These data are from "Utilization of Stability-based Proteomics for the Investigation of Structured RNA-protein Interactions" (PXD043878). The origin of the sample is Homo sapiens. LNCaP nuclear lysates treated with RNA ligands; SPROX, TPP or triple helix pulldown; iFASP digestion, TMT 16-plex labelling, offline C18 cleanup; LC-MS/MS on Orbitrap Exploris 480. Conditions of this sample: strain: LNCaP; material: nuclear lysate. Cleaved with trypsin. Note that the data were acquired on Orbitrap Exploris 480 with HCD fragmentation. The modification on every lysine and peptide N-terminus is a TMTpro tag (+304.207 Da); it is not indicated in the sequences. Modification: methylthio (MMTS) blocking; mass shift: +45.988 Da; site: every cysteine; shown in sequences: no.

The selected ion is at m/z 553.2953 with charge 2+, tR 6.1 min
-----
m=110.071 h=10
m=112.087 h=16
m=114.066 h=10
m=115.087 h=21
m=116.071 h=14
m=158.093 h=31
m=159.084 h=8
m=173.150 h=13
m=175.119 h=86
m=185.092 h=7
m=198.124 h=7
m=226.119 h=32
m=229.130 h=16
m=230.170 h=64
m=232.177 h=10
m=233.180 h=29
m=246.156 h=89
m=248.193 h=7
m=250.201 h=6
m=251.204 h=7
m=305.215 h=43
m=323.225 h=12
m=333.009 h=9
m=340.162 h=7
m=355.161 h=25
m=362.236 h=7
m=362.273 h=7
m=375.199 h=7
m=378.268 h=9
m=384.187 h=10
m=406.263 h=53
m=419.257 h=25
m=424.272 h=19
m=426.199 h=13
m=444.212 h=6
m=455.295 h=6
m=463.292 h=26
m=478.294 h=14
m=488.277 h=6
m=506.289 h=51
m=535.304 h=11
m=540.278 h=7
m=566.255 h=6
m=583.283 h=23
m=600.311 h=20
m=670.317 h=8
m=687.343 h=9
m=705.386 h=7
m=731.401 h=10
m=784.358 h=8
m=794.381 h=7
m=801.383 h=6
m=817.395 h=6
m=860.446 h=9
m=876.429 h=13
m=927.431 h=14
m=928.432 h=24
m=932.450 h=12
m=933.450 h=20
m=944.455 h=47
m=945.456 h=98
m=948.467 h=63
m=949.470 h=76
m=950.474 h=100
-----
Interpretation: NSPQEAR
Posterior probability: 98%
Modifications: only the fixed ones; Elemental formula: C39[13C]7H77N13[15N]2O16; Precursor error: -7.9 ppm; Share of listed intensity explained: 35%; Bond coverage: 5 of 6; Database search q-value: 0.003; Observed mass: 1104.576 Da; Residues whose order the peaks leave open: P3-Q4
Fragment ions: 175.119 y1+ +R, 246.156 y2+ +A, 375.199 y3+ +E, 600.311 y5+ +PQ, 687.343 y6+ +S, 419.257 b1+ +N, 506.289 b2+ +S, 731.401 b4+ +PQ, 860.446 b5+ +E, 158.093 y1-NH3+, 229.130 y2-NH3+, 583.283 y5-NH3+, 670.317 y6-NH3+, 488.277 b2-H2O+, 478.294 a2+, 355.161 internal-PQE, 426.199 internal-PQEA, 112.087 imm(R-NH3), 305.215 intact tag